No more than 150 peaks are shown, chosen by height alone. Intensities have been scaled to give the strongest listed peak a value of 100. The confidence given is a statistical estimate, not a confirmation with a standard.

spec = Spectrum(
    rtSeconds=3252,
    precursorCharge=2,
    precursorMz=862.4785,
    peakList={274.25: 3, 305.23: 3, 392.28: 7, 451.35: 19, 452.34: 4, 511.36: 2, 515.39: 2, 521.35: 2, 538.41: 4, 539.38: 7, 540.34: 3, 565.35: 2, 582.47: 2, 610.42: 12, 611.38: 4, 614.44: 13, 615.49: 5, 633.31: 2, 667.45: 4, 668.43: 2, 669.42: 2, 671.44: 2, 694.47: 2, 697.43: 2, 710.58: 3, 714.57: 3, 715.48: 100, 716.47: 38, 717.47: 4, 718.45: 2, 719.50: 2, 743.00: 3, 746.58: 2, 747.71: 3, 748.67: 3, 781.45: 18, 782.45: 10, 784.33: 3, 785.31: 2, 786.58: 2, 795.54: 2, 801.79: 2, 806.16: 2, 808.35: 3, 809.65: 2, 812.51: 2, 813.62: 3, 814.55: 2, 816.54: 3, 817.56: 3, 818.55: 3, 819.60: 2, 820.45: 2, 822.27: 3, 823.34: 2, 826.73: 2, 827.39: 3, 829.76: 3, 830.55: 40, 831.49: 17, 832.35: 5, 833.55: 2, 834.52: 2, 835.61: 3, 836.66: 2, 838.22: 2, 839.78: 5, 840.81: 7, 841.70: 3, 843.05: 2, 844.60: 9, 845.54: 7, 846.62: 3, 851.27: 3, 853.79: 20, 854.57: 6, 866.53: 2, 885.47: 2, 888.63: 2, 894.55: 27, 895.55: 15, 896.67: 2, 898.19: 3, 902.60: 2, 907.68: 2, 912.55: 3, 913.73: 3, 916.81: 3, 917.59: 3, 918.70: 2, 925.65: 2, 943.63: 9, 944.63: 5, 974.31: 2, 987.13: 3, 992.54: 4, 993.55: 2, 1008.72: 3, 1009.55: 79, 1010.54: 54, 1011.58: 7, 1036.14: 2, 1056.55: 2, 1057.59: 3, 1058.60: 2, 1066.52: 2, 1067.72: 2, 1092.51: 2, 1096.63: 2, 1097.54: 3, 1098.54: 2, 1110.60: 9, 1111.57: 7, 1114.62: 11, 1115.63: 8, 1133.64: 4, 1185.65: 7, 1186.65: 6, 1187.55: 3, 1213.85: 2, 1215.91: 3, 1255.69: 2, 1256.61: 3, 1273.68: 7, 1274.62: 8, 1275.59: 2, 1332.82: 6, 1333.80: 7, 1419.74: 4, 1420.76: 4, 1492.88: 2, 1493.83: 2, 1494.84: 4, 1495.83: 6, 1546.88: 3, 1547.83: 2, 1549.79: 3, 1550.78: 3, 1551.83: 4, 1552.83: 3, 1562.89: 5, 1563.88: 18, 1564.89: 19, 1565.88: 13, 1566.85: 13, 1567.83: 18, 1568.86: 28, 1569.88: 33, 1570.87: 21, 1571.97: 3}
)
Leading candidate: (tmtpro)-SFAGNLN(deam)TYK(tmtpro)
Reliability: confident
Mods: a TMTpro tag on the N-terminus, deamidation on N7 and a TMTpro tag on K10
Elemental formula: C66[13C]14H124N14[15N]4O23
Monoisotopic mass: 1722.9438 Da
Error: -0.8 ppm
Cleavages seen: 9 of 9
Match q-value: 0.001
Protein match: ATP-dependent 6-phosphofructokinase, platelet type (PFKP, Q01813)
Neutral mass: 1722.942 Da
Residues whose order the peaks leave open: none
Assigned peaks: [(451.35, "y1"), (614.44, "y2"), (715.48, "y3"), (830.55, "y4"), (943.63, "y5"), (1057.59, "y6"), (1114.62, "y7"), (1185.65, "y8"), (1332.82, "y9"), (392.28, "b1"), (539.38, "b2"), (610.42, "b3"), (667.45, "b4"), (781.45, "b5"), (894.55, "b6"), (1009.55, "b7"), (1110.60, "b8"), (1273.68, "b9"), (697.43, "y3-H2O"), (521.35, "b2-H2O"), (992.54, "b7-NH3"), (1255.69, "b9-H2O"), (1256.61, "b9-NH3"), (511.36, "a2"), (582.47, "a3"), (866.53, "a6"), (853.79, "precursor-H2O++"), (452.34, "y1 13C"), (540.34, "b2 13C"), (611.38, "b3 13C"), (615.49, "y2 13C"), (668.43, "b4 13C"), (716.47, "y3 13C"), (782.45, "b5 13C"), (831.49, "y4 13C"), (895.55, "b6 13C"), (944.63, "y5 13C"), (993.55, "b7-NH3 13C"), (1010.54, "b7 13C"), (1058.60, "y6 13C"), (1111.57, "b8 13C"), (1115.63, "y7 13C"), (1186.65, "y8 13C")]

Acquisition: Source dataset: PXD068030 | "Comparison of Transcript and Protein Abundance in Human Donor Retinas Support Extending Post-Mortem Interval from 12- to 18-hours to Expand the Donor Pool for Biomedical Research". Sample origin: Homo sapiens. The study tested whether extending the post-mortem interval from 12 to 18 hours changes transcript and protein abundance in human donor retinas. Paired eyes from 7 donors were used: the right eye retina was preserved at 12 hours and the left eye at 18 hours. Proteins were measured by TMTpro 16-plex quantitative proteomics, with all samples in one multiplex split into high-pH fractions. Conditions of this sample: material: retina (macular punch inferior to fovea); mixed in multiplex: post-mortem interval 12 h and 18 h, 7 donors; fraction: high pH fraction 29% acetonitrile. Enzyme: trypsin. Fragment spectra were generated by CID and measured on Orbitrap Eclipse. Fragment tolerance: 0.5 m/z.